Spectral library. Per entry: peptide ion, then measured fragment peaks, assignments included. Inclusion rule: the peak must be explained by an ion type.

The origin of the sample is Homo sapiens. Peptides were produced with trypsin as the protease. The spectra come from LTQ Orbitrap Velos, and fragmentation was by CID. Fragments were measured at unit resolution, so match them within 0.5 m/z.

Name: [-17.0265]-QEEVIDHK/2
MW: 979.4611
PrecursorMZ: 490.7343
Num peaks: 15
241.2 70 b2
266.1 47 y2-H2O
284.3 107 y2
342.1 47 a3
370.1 227 b3
371.2 59 b3 M+1
381.2 50 y3-H2O
382.2 50 y3-NH3
399.2 185 y3
441.2 130 a4
469.2 233 b4
481.9 999 precursor-H2O++
494.3 47 y4-H2O
512.3 267 y4
513.3 93 y4 M+1
Estimated confidence: confident, 99%

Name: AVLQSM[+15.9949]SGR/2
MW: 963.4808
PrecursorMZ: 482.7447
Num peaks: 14
143.2 30 a2
171.1 97 b2
284.2 132 b3
301.1 35 y3-H2O
319.2 155 y3
341.3 89 y6++
397.8 999 y7++
412.2 115 b4
473.9 913 precursor-H2O++
553.3 458 y5
646.4 97 b6
681.4 322 y6
682.4 100 y6 M+1
794.5 254 y7
Estimated confidence: confident, 99%